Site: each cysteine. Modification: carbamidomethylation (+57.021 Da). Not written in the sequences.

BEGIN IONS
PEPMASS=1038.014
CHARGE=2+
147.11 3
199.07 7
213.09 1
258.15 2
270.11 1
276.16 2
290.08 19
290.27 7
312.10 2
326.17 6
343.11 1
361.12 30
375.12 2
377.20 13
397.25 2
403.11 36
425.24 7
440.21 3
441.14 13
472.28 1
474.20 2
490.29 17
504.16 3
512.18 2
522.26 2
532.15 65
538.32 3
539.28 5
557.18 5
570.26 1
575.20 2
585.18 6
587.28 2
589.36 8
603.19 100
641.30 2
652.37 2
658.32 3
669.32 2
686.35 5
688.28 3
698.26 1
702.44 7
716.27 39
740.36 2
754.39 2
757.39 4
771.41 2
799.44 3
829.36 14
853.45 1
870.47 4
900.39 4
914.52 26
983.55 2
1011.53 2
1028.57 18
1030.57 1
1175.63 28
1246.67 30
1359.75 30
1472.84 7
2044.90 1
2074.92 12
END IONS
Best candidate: [Gln->pyro-Glu]-QMCEAILAFNPDLVITEK
Conf.: 99%
Mods: cyclisation to pyroglutamate on the N-terminus
Monoisotopic mass: 2074.0115 Da
Explained intensity: 85%
Cleavages seen: 14 of 17
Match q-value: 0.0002
Neutral mass: 2074.013 Da
Order taken from the database: Q1-C3, P11-D12
Peak annotations: y1 = 147.11, int PD = 213.09, y2-18 = 258.15, y2 = 276.16, int CE = 290.08, int PDL = 326.17, int CEA-18 = 343.11, int CEA = 361.12, a3 = 375.12, y3 = 377.20, b3 = 403.11, int PDLV = 425.24, int NPDL = 440.21, y4-18 = 472.28, int CEAI = 474.20, y4 = 490.29, a4 = 504.16, b4 = 532.15, int PDLVI = 538.32, a5 = 575.20, b5-18 = 585.18, y5 = 589.36, b5 = 603.19, a6 = 688.28, b6-18 = 698.26, y6 = 702.44, b6 = 716.27, b7 = 829.36, b8 = 900.39, y8 = 914.52, y9-17 = 1011.53, y9 = 1028.57, y10 = 1175.63, y11 = 1246.67, y12 = 1359.75, y13 = 1472.84

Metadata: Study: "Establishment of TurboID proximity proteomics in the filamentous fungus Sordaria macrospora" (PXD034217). Sample source (organism): Sordaria macrospora. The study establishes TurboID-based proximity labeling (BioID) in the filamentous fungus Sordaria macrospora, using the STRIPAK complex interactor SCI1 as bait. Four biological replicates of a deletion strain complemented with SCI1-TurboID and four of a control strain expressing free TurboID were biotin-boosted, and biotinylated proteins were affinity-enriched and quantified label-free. Digestion enzyme: trypsin. MS/MS acquired on Q Exactive HF. Fragment m/z values are singly charged equivalents where a charge could be assigned, and as recorded otherwise.